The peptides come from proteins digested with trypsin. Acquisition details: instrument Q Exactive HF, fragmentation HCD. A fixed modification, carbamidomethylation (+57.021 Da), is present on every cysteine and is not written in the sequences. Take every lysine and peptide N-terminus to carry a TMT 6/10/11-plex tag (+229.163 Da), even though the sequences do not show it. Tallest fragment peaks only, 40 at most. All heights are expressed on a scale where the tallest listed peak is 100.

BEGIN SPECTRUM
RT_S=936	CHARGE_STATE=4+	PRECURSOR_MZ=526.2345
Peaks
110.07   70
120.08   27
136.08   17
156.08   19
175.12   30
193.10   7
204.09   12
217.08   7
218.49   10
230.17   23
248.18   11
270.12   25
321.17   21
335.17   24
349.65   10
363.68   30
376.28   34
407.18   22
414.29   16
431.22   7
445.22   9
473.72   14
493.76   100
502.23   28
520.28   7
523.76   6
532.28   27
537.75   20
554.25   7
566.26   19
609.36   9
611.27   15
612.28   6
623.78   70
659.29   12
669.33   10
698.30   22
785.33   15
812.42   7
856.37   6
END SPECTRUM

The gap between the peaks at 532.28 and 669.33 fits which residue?
Gap: 137.05 | Match: histidine (H) | Residue mass: 137.06

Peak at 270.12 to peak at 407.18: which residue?
The two peaks differ by 137.06; this matches histidine (H), residue mass 137.06.

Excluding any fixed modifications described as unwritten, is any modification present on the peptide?
No, nothing to report.

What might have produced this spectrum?
GMGGHGYGGAGDASSGFHGGH [0.99]

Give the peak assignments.
imm H = 110.07, imm F = 120.08, imm Y = 136.08, y1 = 156.08, y4(2+) = 204.09, cleaved tag = 230.17, y3 = 270.12, b5(2+) = 335.17, y7(2+) = 349.65, b6(2+) = 363.68, y4 = 407.18, b7(2+) = 445.22, b8(2+) = 473.72, b9(2+) = 502.23, b4 = 532.28, b10(2+) = 537.75, y5 = 554.25, b11(2+) = 566.26, y6 = 611.27, b12(2+) = 623.78, b13(2+) = 659.29, b5 = 669.33, y7 = 698.30, y8 = 785.33, y9 = 856.37

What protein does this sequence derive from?
Heterogeneous nuclear ribonucleoprotein H3 (Hnrnph3, D4ABK7), residues 175 to 195 (other genes whose proteins hold it: 1).

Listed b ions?
b4, b5, b6, b7, b8, b9, b10, b11, b12 and b13.

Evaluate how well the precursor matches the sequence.
Expected m/z 526.2329; deviation +3.1 ppm.

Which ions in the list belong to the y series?
y1, y3, y4, y5, y6, y7, y8 and y9.